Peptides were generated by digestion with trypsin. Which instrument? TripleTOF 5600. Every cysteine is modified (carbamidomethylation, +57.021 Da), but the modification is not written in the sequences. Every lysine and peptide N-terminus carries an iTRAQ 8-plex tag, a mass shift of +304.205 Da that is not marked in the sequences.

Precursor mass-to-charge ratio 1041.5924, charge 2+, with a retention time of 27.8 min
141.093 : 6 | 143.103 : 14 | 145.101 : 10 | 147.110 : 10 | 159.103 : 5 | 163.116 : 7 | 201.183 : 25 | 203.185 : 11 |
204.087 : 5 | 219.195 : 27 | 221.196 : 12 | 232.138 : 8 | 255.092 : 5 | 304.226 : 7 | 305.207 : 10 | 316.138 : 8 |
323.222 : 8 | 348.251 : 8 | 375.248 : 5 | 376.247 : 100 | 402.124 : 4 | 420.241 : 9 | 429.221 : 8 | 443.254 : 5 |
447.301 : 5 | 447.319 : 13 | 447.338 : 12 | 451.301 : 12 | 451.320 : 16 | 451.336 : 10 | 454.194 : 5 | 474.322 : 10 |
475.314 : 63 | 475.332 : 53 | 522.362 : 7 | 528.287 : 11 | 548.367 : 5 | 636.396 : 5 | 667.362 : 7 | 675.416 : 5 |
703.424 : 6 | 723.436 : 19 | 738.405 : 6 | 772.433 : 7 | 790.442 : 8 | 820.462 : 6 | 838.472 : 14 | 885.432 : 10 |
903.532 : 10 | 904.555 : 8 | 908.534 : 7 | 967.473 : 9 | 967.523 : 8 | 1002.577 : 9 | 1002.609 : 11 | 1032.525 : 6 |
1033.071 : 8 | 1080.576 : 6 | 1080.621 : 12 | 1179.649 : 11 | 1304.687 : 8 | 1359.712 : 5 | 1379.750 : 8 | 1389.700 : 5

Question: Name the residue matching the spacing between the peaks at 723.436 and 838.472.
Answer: The gap comes to 115.036. The residue that fits is aspartate (D), residue mass 115.027.

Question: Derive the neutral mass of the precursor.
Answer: In daltons, 2081.170, from (m/z − 1.00728) × 2.

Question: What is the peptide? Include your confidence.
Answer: AVPMSLVLEDSNAK [secure]

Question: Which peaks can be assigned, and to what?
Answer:
y1 451.320
y2 522.362
y3 636.396
y4 723.436
y5 838.472
y7 1080.576
y8 1179.649
y10 1379.750
b1 376.247
b2 475.314
b4 703.424
b5 790.442
b6 903.532
b7 1002.609
y5-H2O 820.462
b5-H2O 772.433
a1 348.251
a2 447.319
a4 675.416
precursor-NH3^2+ 1033.071
int(PMSLV) 528.287